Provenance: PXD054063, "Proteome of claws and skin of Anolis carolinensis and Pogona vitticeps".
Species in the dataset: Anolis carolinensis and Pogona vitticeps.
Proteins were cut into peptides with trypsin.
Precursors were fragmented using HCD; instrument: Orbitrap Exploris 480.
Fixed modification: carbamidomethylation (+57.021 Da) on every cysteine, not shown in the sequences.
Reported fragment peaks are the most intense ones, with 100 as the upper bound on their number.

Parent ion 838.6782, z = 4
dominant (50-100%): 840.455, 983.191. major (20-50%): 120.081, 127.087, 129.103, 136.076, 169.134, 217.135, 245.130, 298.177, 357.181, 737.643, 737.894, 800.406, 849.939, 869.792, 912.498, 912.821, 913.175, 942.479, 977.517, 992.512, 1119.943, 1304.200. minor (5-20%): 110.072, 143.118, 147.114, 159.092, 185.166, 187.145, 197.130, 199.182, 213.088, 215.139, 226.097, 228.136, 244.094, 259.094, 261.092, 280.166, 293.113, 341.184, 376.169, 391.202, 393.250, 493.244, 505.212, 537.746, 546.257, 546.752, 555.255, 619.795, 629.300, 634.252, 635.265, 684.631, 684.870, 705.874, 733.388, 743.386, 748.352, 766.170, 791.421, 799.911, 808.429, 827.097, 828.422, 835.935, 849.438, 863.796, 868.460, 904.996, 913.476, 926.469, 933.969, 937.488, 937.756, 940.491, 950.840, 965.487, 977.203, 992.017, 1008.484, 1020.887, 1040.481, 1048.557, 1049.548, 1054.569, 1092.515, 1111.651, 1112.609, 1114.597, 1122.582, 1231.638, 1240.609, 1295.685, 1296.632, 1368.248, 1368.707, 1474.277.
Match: GIWHNDNK[+43.0058]TFLVWVNEEDHLRVISMQK
Probability correct: 0.40
Neutral mass: 3350.684 Da
Identified fragments:
mz,ion
110.07,imm(H)
120.08,imm(F)
129.10,y1-H2O
143.12,a2
147.11,y1
159.09,imm(W)
493.24,y4
546.26,b9-H2O++
546.75,b9-NH3++
555.26,b9++
619.80,b10-H2O++
799.91,y13++
800.41,y13++ iso1
849.44,y14++
849.94,y14++ iso1
868.46,b14-H2O++
933.97,y15-NH3++
942.48,y15++
992.02,y16++
992.51,y16++ iso1
1008.48,b8
1048.56,y17++
1092.52,b9-NH3
1111.65,y9